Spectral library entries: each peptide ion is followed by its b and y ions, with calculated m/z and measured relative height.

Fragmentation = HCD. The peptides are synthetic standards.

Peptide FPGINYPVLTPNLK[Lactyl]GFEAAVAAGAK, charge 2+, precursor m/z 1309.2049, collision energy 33
- 147.113 : 15 = y1
- 245.128 : 12 = b2
- 275.171 : 12 = y3
- 302.150 : 44 = b3
- 346.208 : 27 = y4
- 415.234 : 16 = b4
- 417.246 : 42 = y5
- 516.314 : 16 = y6
- 529.277 : 27 = b5
- 587.351 : 14 = y7
- 658.388 : 22 = y8
- 692.340 : 44 = b6
- 758.412 : 7 = y15++
- 787.431 : 12 = y9
- 813.948 : 9 = b14++
- 888.461 : 16 = b8
- 934.499 : 7 = y10
- 991.521 : 59 = y11
- 1001.545 : 12 = b9
- 1102.593 : 18 = b10
- 1191.637 : 22 = y12
- 1200.634 : 9 = b23++
- 1304.721 : 16 = y13
- 1313.689 : 8 = b12
- 1515.817 : 100 = y15
- 1616.864 : 41 = y16
- 1729.948 : 26 = y17
- 1926.069 : 48 = y19

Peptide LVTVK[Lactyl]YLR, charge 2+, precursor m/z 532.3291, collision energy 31
- 175.119 : 38 = y1
- 213.160 : 27 = b2
- 288.203 : 19 = y2
- 314.207 : 14 = b3
- 375.729 : 1 = y5++
- 413.276 : 1 = b4
- 426.253 : 15 = y6++
- 451.266 : 13 = y3
- 651.382 : 24 = y4
- 750.451 : 12 = y5
- 851.499 : 100 = y6
- 950.567 : 4 = y7

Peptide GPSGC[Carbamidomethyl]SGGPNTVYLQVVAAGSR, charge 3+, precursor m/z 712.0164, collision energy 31
- 155.081 : 9 = b2
- 175.119 : 46 = y1
- 242.114 : 6 = b3
- 299.135 : 9 = b4
- 319.172 : 23 = y3
- 390.210 : 34 = y4
- 394.225 : 8 = y8++
- 461.247 : 66 = y5
- 546.198 : 5 = b6
- 560.315 : 100 = y6
- 603.219 : 3 = b7
- 659.383 : 61 = y7
- 660.241 : 3 = b8
- 737.904 : 6 = y14++
- 757.293 : 3 = b9
- 787.442 : 83 = y8
- 838.442 : 4 = y17++
- 871.336 : 20 = b10
- 900.526 : 22 = y9
- 918.457 : 3 = y18++
- 972.384 : 6 = b11
- 1063.589 : 69 = y10
- 1071.452 : 35 = b12
- 1234.516 : 9 = b13
- 1347.600 : 2 = b14
- 1475.658 : 1 = b15

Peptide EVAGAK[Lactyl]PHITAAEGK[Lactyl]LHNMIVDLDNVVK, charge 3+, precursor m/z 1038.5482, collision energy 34
- 147.113 : 100 = y1
- 173.128 : 59 = y3++
- 229.118 : 59 = b2
- 246.181 : 82 = y2
- 300.155 : 15 = b3
- 345.250 : 13 = y3
- 357.177 : 33 = b4
- 428.214 : 55 = b5
- 459.293 : 65 = y4
- 628.330 : 44 = b6
- 687.404 : 70 = y6
- 698.866 : 36 = y12++
- 802.430 : 38 = y7
- 862.442 : 19 = b8
- 901.499 : 41 = y8
- 927.989 : 23 = b17++
- 975.526 : 43 = b9
- 985.010 : 18 = b18++
- 1014.583 : 38 = y9
- 1050.531 : 28 = b19++
- 1070.059 : 22 = y19++
- 1107.073 : 25 = b20++
- 1145.623 : 28 = y10
- 1147.611 : 30 = b11
- 1214.120 : 32 = b22++
- 1243.657 : 68 = y22++
- 1259.666 : 57 = y11
- 1328.176 : 32 = b24++
- 1347.690 : 24 = b13
- 1385.197 : 20 = b25++
- 1396.725 : 30 = y12
- 1404.712 : 24 = b14
- 1434.732 : 22 = b26++
- 1509.809 : 18 = y13
- 1604.828 : 16 = b15
- 1717.912 : 17 = b16